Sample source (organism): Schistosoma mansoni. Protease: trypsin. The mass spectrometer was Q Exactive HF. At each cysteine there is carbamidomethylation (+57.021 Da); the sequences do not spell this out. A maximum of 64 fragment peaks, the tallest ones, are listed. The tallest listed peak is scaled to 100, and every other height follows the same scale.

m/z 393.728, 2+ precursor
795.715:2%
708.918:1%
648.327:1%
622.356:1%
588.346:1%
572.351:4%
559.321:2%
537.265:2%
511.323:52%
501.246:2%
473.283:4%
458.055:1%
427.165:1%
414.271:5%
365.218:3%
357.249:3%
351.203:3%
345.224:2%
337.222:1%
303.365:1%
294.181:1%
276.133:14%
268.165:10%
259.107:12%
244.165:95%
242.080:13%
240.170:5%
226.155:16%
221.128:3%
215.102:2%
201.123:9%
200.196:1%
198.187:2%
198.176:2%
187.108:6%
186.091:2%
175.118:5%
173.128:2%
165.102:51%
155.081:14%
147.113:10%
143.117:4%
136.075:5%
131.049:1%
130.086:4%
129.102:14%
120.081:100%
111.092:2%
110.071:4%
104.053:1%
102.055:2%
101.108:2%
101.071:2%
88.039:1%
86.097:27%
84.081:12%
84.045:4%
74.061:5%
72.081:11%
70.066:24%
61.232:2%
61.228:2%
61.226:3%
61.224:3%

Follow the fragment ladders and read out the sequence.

The precursor ion at m/z 393.728 carries charge 2+, so its neutral mass is 785.441 Da.

Beginning at water plus a proton (19.018), read the y ions from the C-terminus:
y1 147.113: +128.095 = K
y2 244.165: +97.052 = P
y3 357.249: +113.084 = L/I
y4 414.271: +57.022 = G
y5 511.323: +97.052 = P
MH+ exceeds the last y ion by 275.13, corresponding to a mass that would fit F + Q, or K + M(+15.99)

The steps fix <gap 275.13>PGLPK, where a mass stands for residues that they leave open. Mass does not tell L from I, so L stands for either.

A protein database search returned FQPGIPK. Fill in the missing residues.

275.13 = FQ (calculated 275.127)
Its calculated mass is 785.444 Da, and the precursor gives 785.441.

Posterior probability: 99%
Fragment annotation: 147.113 [y1] | 244.165 [y2] | 357.249 [y3] | 414.271 [y4] | 511.323 [y5] | 276.133 [b2] | 129.102 [y1-H2O] | 130.086 [y1-NH3] | 226.155 [y2-H2O] | 622.356 [y6-NH3] | 259.107 [b2-NH3] | 155.081 [int(PG)] | 268.165 [int(PGI)] | 365.218 [int(PGIP)] | 70.066 [immonium P] | 84.045 [immonium Q-NH3] | 84.081 [immonium K-NH3] | 86.097 [immonium L/I] | 101.071 [immonium Q] | 101.108 [immonium K] | 120.081 [immonium F]